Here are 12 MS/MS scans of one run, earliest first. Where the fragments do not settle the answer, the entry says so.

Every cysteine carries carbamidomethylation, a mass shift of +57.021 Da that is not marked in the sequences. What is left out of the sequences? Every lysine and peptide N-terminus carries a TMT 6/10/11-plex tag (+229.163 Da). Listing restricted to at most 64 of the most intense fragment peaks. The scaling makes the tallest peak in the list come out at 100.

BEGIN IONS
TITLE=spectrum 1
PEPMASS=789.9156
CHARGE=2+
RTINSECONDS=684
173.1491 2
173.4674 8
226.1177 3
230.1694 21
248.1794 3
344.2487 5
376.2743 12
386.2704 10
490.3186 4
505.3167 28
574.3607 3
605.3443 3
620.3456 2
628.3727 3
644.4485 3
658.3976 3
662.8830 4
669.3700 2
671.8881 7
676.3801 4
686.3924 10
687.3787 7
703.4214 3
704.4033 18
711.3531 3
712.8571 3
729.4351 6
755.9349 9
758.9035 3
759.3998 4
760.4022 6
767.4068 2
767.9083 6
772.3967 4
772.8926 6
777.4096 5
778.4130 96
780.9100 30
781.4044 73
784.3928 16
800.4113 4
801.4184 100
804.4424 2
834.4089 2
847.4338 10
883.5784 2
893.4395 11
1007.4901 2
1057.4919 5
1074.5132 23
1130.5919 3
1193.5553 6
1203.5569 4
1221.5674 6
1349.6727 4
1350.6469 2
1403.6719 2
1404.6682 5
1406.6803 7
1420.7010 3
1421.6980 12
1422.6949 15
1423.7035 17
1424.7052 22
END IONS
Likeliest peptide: RWNN[Deamidated]GTDEK (very high, 99%)
Precursor mass error: -2.4 ppm
Intensity explained: 65%
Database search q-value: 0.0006
Fragment ions:
* 230.1694 = cleaved tag
* 376.2743 = y1
* 386.2704 = b1
* 505.3167 = y2
* 620.3456 = y3
* 658.3976 = a3
* 669.3700 = b3-NH3
* 686.3924 = b3
* 760.4022 = y5-H2O
* 778.4130 = y5
* 780.9100 = precursor-H2O++
* 781.4044 = precursor-NH3++
* 784.3928 = b4-NH3
* 801.4184 = b4
* 893.4395 = y6
* 1007.4901 = y7
* 1057.4919 = b7-NH3
* 1074.5132 = b7
* 1193.5553 = y8
* 1203.5569 = b8

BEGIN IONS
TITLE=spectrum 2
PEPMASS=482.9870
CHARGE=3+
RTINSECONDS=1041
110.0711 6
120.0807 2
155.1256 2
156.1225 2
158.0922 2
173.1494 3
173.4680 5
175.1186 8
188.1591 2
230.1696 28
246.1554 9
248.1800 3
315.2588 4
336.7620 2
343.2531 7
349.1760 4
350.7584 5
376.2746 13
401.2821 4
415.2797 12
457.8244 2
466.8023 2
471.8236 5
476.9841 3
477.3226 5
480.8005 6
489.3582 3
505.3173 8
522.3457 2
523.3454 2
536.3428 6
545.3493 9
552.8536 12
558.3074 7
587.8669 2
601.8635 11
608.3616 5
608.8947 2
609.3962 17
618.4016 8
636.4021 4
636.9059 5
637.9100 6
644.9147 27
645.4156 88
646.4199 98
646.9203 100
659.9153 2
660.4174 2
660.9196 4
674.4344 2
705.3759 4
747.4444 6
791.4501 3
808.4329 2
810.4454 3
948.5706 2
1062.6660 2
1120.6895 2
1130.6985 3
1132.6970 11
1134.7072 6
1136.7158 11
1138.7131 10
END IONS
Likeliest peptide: KLELTRAR with an M+2 precursor (high, 85%)
Intensity explained: 11%
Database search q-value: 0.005
Fragment ions:
* 158.0922 = y1-NH3
* 175.1186 = y1
* 230.1696 = cleaved tag
* 246.1554 = y2
* 350.7584 = b2++
* 415.2797 = b3++
* 471.8236 = b4++
* 522.3457 = b5++

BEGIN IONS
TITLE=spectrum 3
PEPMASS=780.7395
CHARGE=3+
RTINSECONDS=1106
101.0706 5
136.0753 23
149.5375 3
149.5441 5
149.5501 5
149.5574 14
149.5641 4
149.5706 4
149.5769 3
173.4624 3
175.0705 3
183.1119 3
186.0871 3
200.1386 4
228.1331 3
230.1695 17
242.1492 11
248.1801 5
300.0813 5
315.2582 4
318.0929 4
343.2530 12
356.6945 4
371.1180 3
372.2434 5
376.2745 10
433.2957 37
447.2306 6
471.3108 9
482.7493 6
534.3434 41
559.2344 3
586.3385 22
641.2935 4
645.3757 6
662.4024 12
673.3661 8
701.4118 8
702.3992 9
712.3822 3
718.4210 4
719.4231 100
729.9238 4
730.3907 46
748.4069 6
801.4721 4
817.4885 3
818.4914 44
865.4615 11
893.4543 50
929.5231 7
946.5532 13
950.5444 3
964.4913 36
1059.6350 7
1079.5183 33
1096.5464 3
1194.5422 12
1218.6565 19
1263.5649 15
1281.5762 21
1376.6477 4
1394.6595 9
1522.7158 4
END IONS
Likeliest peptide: AAVDSGYADN[Deamidated]SLQVGQTGK (very high, 99%)
Precursor mass error: -1.9 ppm
Intensity explained: 83%
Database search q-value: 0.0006
Fragment ions:
* 101.0706 = Imm-Q
* 136.0753 = Imm-Y
* 186.0871 = internal GQ
* 200.1386 = internal QV-CO
* 228.1331 = internal QV
* 230.1695 = cleaved tag
* 242.1492 = internal LQ
* 300.0813 = internal DN[Deamidated]S-H2O
* 318.0929 = internal DN[Deamidated]S
* 372.2434 = b2
* 376.2745 = y1
* 433.2957 = y2
* 471.3108 = b3
* 534.3434 = y3
* 586.3385 = b4
* 645.3757 = y4-NH3
* 662.4024 = y4
* 673.3661 = b5
* 701.4118 = y5-H2O
* 702.3992 = y5-NH3
* 712.3822 = b6-H2O
* 719.4231 = y5
* 730.3907 = b6
* 801.4721 = y6-NH3
* 818.4914 = y6
* 865.4615 = a7
* 893.4543 = b7
* 929.5231 = y7-NH3
* 946.5532 = y7
* 964.4913 = b8
* 1059.6350 = y8
* 1079.5183 = b9
* 1194.5422 = b10
* 1263.5649 = b11-H2O
* 1281.5762 = b11
* 1376.6477 = b12-H2O
* 1394.6595 = b12
* 1522.7158 = b13

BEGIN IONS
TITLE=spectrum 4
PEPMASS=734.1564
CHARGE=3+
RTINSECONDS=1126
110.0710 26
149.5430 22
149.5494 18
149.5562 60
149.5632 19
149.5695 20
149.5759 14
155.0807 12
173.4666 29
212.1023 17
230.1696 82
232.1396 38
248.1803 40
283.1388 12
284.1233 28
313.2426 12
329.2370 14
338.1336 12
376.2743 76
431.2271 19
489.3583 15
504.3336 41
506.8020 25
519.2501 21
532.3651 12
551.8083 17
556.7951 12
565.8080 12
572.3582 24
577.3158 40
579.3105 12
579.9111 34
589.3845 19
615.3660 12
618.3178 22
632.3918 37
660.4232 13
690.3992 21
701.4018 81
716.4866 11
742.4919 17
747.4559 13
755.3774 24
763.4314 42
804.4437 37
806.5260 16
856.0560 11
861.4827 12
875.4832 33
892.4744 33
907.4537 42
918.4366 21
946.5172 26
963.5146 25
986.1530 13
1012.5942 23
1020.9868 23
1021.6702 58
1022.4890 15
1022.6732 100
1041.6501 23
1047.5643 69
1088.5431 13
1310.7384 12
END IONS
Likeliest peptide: KTLKPVEQVLK with an M+1 precursor (moderate, 70%)
Fragment ions:
* 230.1696 = cleaved tag
* 376.2743 = y1
* 489.3583 = y2
* 579.9111 = b4++
* 716.4866 = y4
* 742.4919 = b7++
* 806.5260 = b8++
* 856.0560 = b9++
* 1041.6501 = y7

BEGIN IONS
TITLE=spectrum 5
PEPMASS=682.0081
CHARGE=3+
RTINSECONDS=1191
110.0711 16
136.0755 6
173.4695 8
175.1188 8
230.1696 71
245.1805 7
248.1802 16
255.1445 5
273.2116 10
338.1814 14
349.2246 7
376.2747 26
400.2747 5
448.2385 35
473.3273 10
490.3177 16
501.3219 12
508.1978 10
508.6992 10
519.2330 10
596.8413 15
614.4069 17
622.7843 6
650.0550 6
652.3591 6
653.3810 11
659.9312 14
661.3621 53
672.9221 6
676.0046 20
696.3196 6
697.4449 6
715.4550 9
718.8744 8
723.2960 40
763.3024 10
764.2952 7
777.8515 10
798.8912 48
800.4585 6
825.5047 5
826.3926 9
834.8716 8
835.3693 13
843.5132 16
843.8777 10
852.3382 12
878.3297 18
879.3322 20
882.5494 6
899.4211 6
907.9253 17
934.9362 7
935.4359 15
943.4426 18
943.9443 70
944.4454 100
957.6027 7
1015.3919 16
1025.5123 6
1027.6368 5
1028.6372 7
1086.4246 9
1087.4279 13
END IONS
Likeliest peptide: AVTLTQLAHDEDCSPR with an M+2 precursor (very high, 99%)
Intensity explained: 31%
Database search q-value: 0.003
Fragment ions:
* 110.0711 = Imm-H
* 175.1188 = y1
* 230.1696 = cleaved tag
* 255.1445 = y2-NH3
* 273.2116 = a1
* 400.2747 = b2
* 473.3273 = a3
* 501.3219 = b3
* 508.1978 = y8++
* 508.6992 = y8++ M+1
* 519.2330 = y4
* 614.4069 = b4
* 697.4449 = b5-H2O
* 715.4550 = b5
* 763.3024 = y6
* 825.5047 = b6-H2O
* 843.5132 = b6
* 878.3297 = y7
* 879.3322 = y7 M+1
* 1015.3919 = y8
* 1027.6368 = b8
* 1028.6372 = b8 M+1
* 1086.4246 = y9
* 1087.4279 = y9 M+1

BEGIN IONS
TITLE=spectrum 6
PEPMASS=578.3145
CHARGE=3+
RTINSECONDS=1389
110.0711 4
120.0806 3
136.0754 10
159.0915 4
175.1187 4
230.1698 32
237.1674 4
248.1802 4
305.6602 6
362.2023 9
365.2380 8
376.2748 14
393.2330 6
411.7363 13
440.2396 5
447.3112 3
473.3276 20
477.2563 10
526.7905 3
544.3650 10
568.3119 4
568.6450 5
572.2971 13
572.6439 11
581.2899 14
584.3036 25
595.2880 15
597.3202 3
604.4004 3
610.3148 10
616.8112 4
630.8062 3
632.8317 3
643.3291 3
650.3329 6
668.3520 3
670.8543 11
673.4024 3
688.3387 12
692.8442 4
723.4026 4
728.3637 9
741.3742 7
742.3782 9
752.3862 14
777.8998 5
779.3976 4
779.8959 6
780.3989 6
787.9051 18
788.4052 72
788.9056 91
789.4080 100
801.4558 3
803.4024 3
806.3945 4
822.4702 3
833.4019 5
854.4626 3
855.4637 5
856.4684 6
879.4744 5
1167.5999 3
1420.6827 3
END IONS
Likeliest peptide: YFSNLPSEAPK and a sodium ion in place of a proton (+21.982 Da), position not fixed by the fragments (high, 90%)
Fragment ions:
* 120.0806 = Imm-F
* 136.0754 = Imm-Y
* 230.1698 = cleaved tag
* 237.1674 = y2++
* 365.2380 = a1
* 376.2748 = y1
* 393.2330 = b1
* 440.2396 = y6++
* 473.3276 = y2
* 544.3650 = y3
* 572.6439 = precursor-NH3+++
* 597.3202 = y9++
* 670.8543 = y10++
* 741.3742 = b4
* 854.4626 = b5
* 879.4744 = y6

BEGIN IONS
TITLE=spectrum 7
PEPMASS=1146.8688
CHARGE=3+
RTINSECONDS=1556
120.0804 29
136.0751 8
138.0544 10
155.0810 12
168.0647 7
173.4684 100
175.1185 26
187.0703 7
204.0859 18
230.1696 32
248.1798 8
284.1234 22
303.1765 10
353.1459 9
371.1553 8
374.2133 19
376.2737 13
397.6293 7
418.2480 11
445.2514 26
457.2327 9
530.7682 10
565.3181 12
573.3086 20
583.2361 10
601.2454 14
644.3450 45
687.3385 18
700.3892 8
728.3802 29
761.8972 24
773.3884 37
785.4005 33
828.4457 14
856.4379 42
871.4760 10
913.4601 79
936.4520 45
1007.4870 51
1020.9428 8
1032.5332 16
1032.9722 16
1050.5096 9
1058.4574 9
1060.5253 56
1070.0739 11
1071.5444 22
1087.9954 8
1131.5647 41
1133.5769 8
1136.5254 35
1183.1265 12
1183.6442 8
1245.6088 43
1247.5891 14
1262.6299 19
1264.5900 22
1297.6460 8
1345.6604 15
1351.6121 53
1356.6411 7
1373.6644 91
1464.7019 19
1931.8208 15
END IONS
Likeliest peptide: TSFYGAGFANQPGESTELSQEAYEAQAAQR with an M+1 precursor (very high, 99%)
Intensity explained: 72%
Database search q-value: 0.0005
Fragment ions:
* 120.0804 = Imm-F
* 136.0751 = Imm-Y
* 155.0810 = internal PG
* 175.1185 = y1
* 187.0703 = internal GE
* 230.1696 = cleaved tag
* 284.1234 = internal PGE
* 303.1765 = y2
* 371.1553 = internal PGES
* 374.2133 = y3
* 418.2480 = b2
* 445.2514 = y4
* 565.3181 = b3
* 573.3086 = y5
* 601.2454 = internal PGESTE
* 644.3450 = y6
* 700.3892 = a4
* 728.3802 = b4
* 773.3884 = y7
* 785.4005 = b5
* 828.4457 = a6
* 856.4379 = b6
* 913.4601 = b7
* 936.4520 = y8
* 1007.4870 = y9
* 1032.5332 = a8
* 1032.9722 = y19++
* 1060.5253 = b8
* 1087.9954 = y20-H2O++
* 1131.5647 = b9
* 1136.5254 = y10
* 1245.6088 = b10
* 1264.5900 = y11
* 1351.6121 = y12
* 1356.6411 = b11-NH3
* 1373.6644 = b11
* 1464.7019 = y13

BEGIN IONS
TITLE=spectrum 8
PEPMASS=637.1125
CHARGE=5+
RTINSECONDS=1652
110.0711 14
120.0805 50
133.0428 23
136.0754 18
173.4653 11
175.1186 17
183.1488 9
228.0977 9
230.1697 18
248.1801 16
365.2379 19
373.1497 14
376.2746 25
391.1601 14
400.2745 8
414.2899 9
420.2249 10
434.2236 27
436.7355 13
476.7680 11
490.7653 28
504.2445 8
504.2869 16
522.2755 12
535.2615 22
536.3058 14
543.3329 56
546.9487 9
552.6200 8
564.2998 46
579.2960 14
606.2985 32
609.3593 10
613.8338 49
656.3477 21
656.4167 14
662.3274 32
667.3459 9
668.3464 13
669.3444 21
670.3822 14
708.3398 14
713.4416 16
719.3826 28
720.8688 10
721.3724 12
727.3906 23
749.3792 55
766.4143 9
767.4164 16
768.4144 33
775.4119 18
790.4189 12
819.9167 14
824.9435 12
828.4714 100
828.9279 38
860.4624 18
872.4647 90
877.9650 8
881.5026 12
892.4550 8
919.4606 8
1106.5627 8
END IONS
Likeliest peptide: HHPEHIFVLNSDVCCSFPLNEMLR with an M+1 precursor (very high, 98%)
Intensity explained: 38%
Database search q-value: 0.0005
Fragment ions:
* 110.0711 = Imm-H
* 120.0805 = Imm-F
* 133.0428 = Imm-C(cam)
* 175.1186 = y1
* 230.1697 = cleaved tag
* 434.2236 = b5++
* 436.7355 = y7++
* 490.7653 = b6++
* 504.2869 = b2
* 552.6200 = b12+++
* 564.2998 = b7++
* 613.8338 = b8++
* 662.3274 = y5
* 670.3822 = b9++
* 727.3906 = b10++
* 775.4119 = y6
* 819.9167 = b12-NH3++
* 872.4647 = y7
* 877.9650 = b13++
* 1106.5627 = y9

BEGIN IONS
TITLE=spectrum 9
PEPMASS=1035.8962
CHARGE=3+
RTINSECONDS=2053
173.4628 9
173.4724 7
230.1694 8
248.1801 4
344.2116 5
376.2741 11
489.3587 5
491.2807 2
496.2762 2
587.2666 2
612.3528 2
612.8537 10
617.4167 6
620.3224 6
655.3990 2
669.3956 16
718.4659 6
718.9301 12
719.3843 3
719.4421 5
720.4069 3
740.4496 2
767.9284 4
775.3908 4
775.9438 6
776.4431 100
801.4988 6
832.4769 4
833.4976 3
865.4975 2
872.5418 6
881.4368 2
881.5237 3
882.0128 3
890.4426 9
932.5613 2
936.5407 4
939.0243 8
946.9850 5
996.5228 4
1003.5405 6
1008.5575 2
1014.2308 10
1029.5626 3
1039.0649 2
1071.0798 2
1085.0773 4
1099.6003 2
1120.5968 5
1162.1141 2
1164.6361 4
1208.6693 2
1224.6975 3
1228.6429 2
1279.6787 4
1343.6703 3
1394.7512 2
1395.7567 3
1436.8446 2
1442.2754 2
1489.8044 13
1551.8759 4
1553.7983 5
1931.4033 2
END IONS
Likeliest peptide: NFVFVSSAGTRGVLAN[Deamidated]RVPYSQM[Oxidation]K with an M+2 precursor (very low, 35%); or NFVFVSSAGTRGVLANRVPYSQ[Deamidated]M[Oxidation]K with an M+2 precursor (very low, 10%)
Fragment ions, assuming the first:
* 230.1694 = cleaved tag
* 344.2116 = b1
* 376.2741 = y1
* 491.2807 = b2
* 1003.5405 = y16-NH3++
* 1029.5626 = precursor-NH3+++
* 1039.0649 = y17-NH3++
* 1120.5968 = b9-H2O
* 1395.7567 = b11

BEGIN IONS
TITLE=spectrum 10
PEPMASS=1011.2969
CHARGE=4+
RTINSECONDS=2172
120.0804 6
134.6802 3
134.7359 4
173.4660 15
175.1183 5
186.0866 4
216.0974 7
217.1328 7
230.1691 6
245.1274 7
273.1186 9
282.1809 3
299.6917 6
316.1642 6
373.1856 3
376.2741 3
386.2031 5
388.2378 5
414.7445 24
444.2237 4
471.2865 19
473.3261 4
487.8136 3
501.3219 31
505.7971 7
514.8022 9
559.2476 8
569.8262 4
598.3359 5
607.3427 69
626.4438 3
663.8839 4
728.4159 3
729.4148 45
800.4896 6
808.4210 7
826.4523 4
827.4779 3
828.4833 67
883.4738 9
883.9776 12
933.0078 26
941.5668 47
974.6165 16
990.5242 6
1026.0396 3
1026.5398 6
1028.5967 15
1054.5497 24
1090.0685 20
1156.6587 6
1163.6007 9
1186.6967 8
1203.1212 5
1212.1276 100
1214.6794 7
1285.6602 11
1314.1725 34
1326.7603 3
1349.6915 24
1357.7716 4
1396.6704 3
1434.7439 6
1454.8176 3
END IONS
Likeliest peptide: ASIPMVLSQGIAGFP[Oxidation]FAGADVGGFFGNPDKDLLTR with an M+2 precursor (high, 90%)
Intensity explained: 51%
Fragment ions:
* 120.0804 = Imm-F
* 175.1183 = y1
* 186.0866 = internal QG
* 216.0974 = internal SQ
* 230.1691 = cleaved tag
* 273.1186 = internal SQG
* 386.2031 = internal LSQG
* 388.2378 = b2
* 473.3261 = a3
* 487.8136 = y6++
* 501.3219 = b3
* 729.4148 = b5
* 800.4896 = a6
* 826.4523 = y12++
* 828.4833 = b6
* 883.4738 = y14++
* 883.9776 = y14++ M+1
* 933.0078 = y15++
* 941.5668 = b7
* 974.6165 = y6
* 990.5242 = y16++
* 1026.0396 = y17++
* 1026.5398 = y17++ M+1
* 1028.5967 = b8
* 1054.5497 = y18++
* 1090.0685 = y19++
* 1156.6587 = b9
* 1163.6007 = y20++
* 1186.6967 = y8
* 1326.7603 = b11
* 1357.7716 = y10
* 1454.8176 = b13

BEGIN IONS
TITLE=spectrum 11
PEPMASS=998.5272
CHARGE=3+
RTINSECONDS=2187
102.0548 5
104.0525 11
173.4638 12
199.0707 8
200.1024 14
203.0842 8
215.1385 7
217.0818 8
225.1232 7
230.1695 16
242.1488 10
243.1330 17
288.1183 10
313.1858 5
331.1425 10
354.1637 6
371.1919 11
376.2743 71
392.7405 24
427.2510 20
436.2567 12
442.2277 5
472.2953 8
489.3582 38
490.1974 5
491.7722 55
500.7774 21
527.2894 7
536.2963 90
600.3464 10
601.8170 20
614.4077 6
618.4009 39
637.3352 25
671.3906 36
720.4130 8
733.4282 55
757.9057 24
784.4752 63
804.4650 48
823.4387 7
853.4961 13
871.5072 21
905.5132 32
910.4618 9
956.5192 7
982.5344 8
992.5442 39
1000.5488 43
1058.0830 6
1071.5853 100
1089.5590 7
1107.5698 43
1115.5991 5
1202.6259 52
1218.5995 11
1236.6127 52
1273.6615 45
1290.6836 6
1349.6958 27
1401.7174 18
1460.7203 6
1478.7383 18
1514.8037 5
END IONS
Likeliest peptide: IEQALSEAMAQLEIEDSTADELK with an M+1 precursor (high, 90%)
Intensity explained: 73%
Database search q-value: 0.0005
Fragment ions:
* 102.0548 = Imm-E
* 104.0525 = Imm-M
* 199.0707 = internal SE-H2O
* 200.1024 = internal QA
* 203.0842 = internal AM
* 215.1385 = internal LE-CO
* 217.0818 = internal SE
* 225.1232 = internal LE-H2O
* 230.1695 = cleaved tag
* 242.1488 = internal QL
* 243.1330 = internal LE
* 288.1183 = internal SEA
* 313.1858 = internal QAL
* 331.1425 = internal MAQ
* 371.1919 = internal QLE
* 376.2743 = y1
* 442.2277 = internal EQAL
* 472.2953 = b2
* 489.3582 = y2
* 618.4009 = y3
* 671.3906 = b4
* 733.4282 = y4
* 784.4752 = b5
* 804.4650 = y5
* 853.4961 = b6-H2O
* 871.5072 = b6
* 905.5132 = y6
* 982.5344 = b7-H2O
* 992.5442 = y7
* 1000.5488 = b7
* 1071.5853 = b8
* 1089.5590 = y8-H2O
* 1107.5698 = y8
* 1202.6259 = b9
* 1218.5995 = y9-H2O
* 1236.6127 = y9
* 1273.6615 = b10
* 1349.6958 = y10
* 1401.7174 = b11
* 1460.7203 = y11-H2O
* 1478.7383 = y11
* 1514.8037 = b12

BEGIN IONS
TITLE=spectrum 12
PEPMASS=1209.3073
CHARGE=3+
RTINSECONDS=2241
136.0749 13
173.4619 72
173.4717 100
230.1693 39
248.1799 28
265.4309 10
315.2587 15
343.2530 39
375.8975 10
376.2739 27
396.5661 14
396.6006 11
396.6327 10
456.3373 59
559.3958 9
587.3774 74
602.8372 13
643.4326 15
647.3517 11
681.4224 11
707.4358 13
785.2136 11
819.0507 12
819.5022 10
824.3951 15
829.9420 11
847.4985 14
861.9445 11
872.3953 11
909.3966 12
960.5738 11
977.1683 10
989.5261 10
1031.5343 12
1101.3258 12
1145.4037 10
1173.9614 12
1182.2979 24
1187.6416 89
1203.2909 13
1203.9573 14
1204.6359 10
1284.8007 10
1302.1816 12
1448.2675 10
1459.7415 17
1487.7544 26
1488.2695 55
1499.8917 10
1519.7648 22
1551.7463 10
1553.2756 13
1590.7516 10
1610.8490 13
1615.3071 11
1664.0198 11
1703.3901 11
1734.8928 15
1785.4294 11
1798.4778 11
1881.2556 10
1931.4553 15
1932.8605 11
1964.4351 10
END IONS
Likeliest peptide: ILMPYINEAIICLETGVGDRDSIDAIM[Oxidation]K with an M+1 precursor (high, 90%)
Intensity explained: 41%
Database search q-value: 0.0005
Fragment ions:
* 136.0749 = Imm-Y
* 230.1693 = cleaved tag
* 315.2587 = a1
* 343.2530 = b1
* 376.2739 = y1
* 456.3373 = b2
* 587.3774 = b3
* 643.4326 = y4-CH4SO
* 647.3517 = y9++
* 707.4358 = y4
* 819.5022 = a5
* 829.9420 = y14-CH4SO++
* 847.4985 = b5
* 861.9445 = y14++
* 960.5738 = b6
* 1187.6416 = precursor-CH4SO+++
* 1203.2909 = precursor-NH3+++
* 1302.1816 = b21++
* 1459.7415 = b24++
* 1519.7648 = y25++

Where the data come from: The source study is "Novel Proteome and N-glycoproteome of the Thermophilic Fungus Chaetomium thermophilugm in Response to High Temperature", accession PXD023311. The sample was obtained from Thermochaetoides thermophila. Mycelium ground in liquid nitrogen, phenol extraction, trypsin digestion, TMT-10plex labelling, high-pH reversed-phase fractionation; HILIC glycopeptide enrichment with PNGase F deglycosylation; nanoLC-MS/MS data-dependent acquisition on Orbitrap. Experimental condition: strain: CGMCC 3.17990; material: mycelium; medium: CCM medium; time: 3 days growth; temperature: 30, 50 and 55 °C mixed in one TMT set; fraction: 9. Peptides were generated by digestion with trypsin. Mass spectrometer Q Exactive Plus, fragmentation HCD.